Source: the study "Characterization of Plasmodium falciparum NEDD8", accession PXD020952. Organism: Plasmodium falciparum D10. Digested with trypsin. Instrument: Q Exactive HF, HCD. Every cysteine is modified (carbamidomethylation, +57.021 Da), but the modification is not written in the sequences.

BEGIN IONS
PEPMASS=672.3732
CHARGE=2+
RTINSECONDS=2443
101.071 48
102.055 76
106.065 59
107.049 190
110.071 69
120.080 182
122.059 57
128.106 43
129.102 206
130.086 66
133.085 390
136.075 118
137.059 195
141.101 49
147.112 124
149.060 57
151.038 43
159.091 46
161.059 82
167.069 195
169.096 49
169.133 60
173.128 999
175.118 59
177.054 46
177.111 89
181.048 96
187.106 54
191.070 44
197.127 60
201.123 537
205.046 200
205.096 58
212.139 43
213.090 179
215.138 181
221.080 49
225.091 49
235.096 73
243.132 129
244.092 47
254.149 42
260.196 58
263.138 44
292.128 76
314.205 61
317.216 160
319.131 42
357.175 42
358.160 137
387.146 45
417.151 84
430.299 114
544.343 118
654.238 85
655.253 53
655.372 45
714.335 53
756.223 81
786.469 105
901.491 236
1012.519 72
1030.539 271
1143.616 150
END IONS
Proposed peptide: SIIEDLENLGLK
Reliability: 99%
Molecular formula: C59H102N14O21; Bond coverage: 9 of 11; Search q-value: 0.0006; Order taken from the database: S1-I2, L6-E7
Identified fragments:
102.055  Imm-E
129.102  y1-H2O
130.086  y1-NH3
147.112  y1
173.128  a2
201.123  b2
215.138  internal IE-CO
243.132  internal IE
244.092  internal EN
260.196  y2
314.205  b3
317.216  y3
357.175  internal LEN
358.160  internal IED
430.299  y4
544.343  y5
655.372  y6-H2O
786.469  y7
901.491  y8
1012.519  y9-H2O
1030.539  y9
1143.616  y10